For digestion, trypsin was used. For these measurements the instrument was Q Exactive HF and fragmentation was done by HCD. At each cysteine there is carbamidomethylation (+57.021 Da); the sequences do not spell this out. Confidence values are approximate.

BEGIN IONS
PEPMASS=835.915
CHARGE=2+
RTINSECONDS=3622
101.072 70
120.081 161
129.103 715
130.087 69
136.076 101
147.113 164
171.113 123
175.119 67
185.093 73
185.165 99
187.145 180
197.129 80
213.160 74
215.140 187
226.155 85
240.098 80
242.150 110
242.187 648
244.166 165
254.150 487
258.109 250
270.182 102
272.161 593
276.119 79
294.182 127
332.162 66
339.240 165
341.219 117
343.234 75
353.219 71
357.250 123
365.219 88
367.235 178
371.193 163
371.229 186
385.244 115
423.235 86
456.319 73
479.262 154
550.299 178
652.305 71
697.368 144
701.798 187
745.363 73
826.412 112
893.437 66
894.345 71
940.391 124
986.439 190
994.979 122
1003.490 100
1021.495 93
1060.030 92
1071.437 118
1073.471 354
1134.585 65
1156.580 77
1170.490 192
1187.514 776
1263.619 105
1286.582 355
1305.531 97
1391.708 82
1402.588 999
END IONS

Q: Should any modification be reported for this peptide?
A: No modifications to list.

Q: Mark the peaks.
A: 147.113 is y1 +K, 294.182 is y2 +F, 365.219 is y3 +A, 479.262 is y4 +N, 550.299 is y5 +A, 697.368 is y6 +F, 826.412 is y7 +E, 986.439 is y8 +C, 1073.471 is y9 +S, 1187.514 is y10 +N, 1286.582 is y11 +V, 171.113 is b2 +IG, 272.161 is b3 +T, 385.244 is b4 +L, 129.103 is y1-H2O, 130.087 is y1-NH3, 1170.490 is y10-NH3, 254.150 is b3-H2O, 367.235 is b4-H2O, 244.166 is a3, 357.250 is a4, 185.165 is internal LV-CO, 187.145 is internal TL-CO, 197.129 is internal TL-H2O, 213.160 is internal LV, 215.140 is internal TL, 371.229 is internal GTLV, 120.081 is imm F

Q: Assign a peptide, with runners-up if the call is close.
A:
#1 IGTLVNSCEFANAFK: 0.99

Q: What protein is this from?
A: Endothelin-converting enzyme homolog (LOC116300266, A0A6P8IC11, Actinia tenebrosa), residues 723 to 737.

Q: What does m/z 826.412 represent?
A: Peak at m/z 826.412, assigned y7: the last 7 residues (EFANAFK), charge 1+.